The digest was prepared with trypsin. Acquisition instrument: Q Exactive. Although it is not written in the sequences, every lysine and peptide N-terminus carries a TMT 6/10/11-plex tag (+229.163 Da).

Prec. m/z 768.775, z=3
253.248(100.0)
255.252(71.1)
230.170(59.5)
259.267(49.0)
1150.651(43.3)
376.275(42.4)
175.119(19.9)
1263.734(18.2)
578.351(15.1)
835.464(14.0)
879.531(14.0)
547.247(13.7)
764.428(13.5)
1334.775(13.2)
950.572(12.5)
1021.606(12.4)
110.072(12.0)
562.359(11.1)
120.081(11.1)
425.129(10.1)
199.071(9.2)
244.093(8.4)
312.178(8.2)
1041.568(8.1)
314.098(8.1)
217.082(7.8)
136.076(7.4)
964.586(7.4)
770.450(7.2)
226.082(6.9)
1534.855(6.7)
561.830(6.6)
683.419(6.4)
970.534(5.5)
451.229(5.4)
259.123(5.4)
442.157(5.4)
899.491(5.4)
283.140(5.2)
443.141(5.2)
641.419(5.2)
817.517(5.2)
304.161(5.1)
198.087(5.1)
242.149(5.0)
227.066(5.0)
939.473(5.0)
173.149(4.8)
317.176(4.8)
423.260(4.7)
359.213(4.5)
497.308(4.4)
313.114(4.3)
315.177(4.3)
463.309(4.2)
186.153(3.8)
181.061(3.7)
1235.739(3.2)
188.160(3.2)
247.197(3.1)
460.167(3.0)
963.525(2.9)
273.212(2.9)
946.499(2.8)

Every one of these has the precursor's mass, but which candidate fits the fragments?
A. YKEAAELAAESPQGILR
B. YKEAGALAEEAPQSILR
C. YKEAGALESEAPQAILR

Chosen: A (YKEAAELAAESPQGILR). The b and y ion matches total 13 for A, 3 for B and 3 for C.

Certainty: very high
What each peak is:
136.076,Y immonium
175.119,y1
230.170,intact tag
283.140,int PQG
683.419,y6
770.450,y7
879.531,b3
899.491,y8
950.572,b4
970.534,y9
1021.606,b5
1041.568,y10
1150.651,b6
1235.739,a7
1263.734,b7
1334.775,b8
1534.855,b10